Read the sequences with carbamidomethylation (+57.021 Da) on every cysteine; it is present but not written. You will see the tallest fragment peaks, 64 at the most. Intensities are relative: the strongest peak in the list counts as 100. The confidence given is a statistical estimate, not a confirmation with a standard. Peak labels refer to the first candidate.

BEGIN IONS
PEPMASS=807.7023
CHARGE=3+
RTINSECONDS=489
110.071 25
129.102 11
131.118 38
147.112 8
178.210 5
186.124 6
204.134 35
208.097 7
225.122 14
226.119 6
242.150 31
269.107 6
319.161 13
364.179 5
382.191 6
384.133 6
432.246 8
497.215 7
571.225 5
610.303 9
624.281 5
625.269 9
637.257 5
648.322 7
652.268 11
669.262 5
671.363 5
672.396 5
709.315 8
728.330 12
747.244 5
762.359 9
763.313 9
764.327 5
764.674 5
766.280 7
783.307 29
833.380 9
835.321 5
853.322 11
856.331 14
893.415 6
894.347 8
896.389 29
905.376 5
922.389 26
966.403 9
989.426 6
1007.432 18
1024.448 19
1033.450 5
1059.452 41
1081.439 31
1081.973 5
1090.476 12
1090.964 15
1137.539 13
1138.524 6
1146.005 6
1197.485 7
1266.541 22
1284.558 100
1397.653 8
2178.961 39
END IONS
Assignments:
147.11  y1
204.13  y2
319.16  y3
432.25  y4
648.32  y6
762.36  y7
922.39  y8
1059.45  y9
1284.56  y11
1397.65  y12
833.38  y14²⁺
1033.45  y18²⁺
1090.48  y19²⁺
242.15  b2
893.42  b8
1024.45  b9
1137.54  b10
129.10  y1-H2O
186.12  y2-H2O
905.38  y8-NH3
1266.54  y11-H2O
1081.97  y19-NH3²⁺
1146.01  y20-NH3²⁺
225.12  b2-NH3
1007.43  b9-NH3
226.12  int(PQ)
269.11  int(HM)
382.19  int(HMI)
384.13  int(DHM)
497.22  int(LDHM)
110.07  immonium H
Best match: LQNGDLDHMIPQHCNSELDGK, 0.99
Molecular formula: C99H157N31O36S2
Precursor error: +0.1 ppm
Intensity explained: 57%
Bonds covered: 14 of 20
Neutral mass: 2420.085 Da

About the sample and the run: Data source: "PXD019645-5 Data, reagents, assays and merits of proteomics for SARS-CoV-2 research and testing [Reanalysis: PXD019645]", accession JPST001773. Deep-scale proteomes of cell line models used in SARS-CoV-2 research (Calu-3, Caco-2, ACE2-transfected A549, Vero E6) and proteome changes upon viral infection of Vero E6 cells, reanalysed here. The proteins underwent trypsin digestion. The experiment used Orbitrap Fusion Lumos as its mass spectrometer.